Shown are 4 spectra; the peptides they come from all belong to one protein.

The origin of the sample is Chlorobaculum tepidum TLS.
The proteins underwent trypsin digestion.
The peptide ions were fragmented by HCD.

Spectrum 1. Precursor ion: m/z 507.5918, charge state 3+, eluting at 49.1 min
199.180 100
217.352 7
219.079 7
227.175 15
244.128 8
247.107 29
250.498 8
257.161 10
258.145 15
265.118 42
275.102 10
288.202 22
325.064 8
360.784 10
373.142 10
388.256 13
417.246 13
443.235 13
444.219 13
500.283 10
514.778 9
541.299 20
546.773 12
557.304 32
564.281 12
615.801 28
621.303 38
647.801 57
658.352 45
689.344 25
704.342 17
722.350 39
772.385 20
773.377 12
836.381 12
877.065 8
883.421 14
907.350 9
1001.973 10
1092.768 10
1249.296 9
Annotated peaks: {"199.180": "a2", "227.175": "b2", "257.161": "y2-H2O", "258.145": "y2-NH3", "388.256": "y3", "546.773": "y9++", "615.801": "y11-CH4SO++", "647.801": "y11++", "689.344": "y6", "704.342": "y12++", "772.385": "y7-CH4SO", "836.381": "y7"}
Assignment: LISDKQM[Oxidation]GEDLQK
Confidence: very strong
Probably mixed in: EYTGM[Oxidation]EIR/2 at m/z 507.73, with y2 288.202, y3 417.246, y4 564.281, y5 621.303, y6 722.350

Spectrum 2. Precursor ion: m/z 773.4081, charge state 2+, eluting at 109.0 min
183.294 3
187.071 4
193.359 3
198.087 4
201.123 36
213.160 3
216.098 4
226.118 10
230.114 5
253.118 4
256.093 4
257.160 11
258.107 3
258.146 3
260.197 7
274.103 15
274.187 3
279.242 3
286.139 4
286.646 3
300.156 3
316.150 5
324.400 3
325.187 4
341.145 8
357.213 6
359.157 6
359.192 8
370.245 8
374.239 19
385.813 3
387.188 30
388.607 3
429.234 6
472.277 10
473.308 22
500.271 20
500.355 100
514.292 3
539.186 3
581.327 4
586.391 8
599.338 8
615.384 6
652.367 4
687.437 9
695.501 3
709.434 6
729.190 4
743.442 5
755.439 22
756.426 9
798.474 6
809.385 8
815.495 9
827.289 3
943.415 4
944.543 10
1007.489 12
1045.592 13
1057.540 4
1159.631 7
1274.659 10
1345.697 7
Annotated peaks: {"201.123": "b2", "260.197": "y2", "300.156": "internal LAD", "341.145": "internal TEQ-H2O", "357.213": "y3-NH3", "359.157": "internal TEQ", "359.192": "a4", "374.239": "y3", "387.188": "b4", "473.308": "y4", "514.292": "y9-H2O++", "586.391": "y5", "687.437": "y6", "798.474": "y7-NH3", "815.495": "y7", "944.543": "y8", "1045.592": "y9", "1159.631": "y10", "1274.659": "y11", "1345.697": "y12"}
Assignment: SLADNTEQTIVNLK
Confidence: very strong

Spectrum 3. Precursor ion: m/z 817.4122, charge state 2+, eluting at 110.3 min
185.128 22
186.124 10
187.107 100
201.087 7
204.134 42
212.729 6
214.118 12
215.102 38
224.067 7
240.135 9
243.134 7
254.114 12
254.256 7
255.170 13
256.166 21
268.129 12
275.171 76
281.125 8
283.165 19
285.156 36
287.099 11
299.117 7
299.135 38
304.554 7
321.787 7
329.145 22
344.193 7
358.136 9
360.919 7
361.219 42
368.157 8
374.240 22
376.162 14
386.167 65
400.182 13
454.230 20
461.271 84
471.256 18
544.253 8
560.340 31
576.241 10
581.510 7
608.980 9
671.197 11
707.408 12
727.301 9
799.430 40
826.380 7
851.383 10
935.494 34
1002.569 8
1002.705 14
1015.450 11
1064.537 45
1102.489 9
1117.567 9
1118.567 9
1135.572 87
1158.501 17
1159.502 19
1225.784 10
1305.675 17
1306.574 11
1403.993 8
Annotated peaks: {"185.128": "internal LA", "186.124": "y2-H2O", "187.107": "a2", "201.087": "internal AE", "204.134": "y2", "214.118": "internal VN", "215.102": "b2", "275.171": "y3", "285.156": "internal NGL", "329.145": "b3", "358.136": "internal ENN", "368.157": "b4-H2O", "374.240": "y4", "376.162": "internal NNF", "386.167": "b4", "461.271": "y5", "560.340": "y6", "707.408": "y7", "935.494": "y9", "1064.537": "y10", "1117.567": "y11-H2O", "1118.567": "y11-H2O iso1", "1135.572": "y11", "1305.675": "y13"}
Assignment: DVNGLAENNFVSVAGK
Confidence: very strong

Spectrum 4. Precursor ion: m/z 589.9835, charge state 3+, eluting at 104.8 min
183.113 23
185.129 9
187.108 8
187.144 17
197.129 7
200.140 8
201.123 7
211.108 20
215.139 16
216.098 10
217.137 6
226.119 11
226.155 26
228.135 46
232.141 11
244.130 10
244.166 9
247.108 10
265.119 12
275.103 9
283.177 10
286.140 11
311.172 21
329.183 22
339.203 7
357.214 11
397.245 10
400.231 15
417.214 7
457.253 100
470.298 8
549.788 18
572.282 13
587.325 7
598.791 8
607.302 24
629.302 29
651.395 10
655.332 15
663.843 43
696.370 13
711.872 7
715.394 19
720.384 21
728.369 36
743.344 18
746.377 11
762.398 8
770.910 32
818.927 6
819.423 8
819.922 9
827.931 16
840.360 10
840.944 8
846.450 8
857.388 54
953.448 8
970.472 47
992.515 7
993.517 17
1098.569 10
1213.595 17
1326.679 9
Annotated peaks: {"187.144": "internal TL-CO", "197.129": "internal TL-H2O", "200.140": "a2", "211.108": "b2-NH3", "215.139": "internal TL", "216.098": "internal NT", "226.119": "internal GPA", "228.135": "b2", "232.141": "y2", "244.130": "internal DK", "311.172": "b3-H2O", "329.183": "b3", "357.214": "internal LDK", "400.231": "y4", "457.253": "y5", "470.298": "internal LLDK", "549.788": "y11++", "572.282": "y6", "598.791": "y12-NH3++", "607.302": "y12++", "629.302": "y7", "655.332": "y13-NH3++", "663.843": "y13++", "711.872": "y14-NH3++", "720.384": "y14++", "743.344": "y8", "762.398": "y15-NH3++", "770.910": "y15++", "818.927": "y16-H2O++", "819.423": "y16-NH3++", "819.922": "y16-NH3++ iso1", "827.931": "y16++", "840.360": "y9-NH3", "857.388": "y9", "953.448": "y10-NH3", "970.472": "y10", "1098.569": "y11", "1213.595": "y12", "1326.679": "y13"}
Assignment: LNTLLDKLNNGDGPAGR
Confidence: very strong

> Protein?
VpsC protein (vpsC, Q8KFK1).

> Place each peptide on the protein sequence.
DVNGLAENNFVSVAGK (51-66), LNTLLDKLNNGDGPAGR (156-172), LISDKQMGEDLQK (173-185), SLADNTEQTIVNLK (219-232).

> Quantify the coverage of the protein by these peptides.
Residues covered: 60; residues in the protein: 292; coverage: 21%.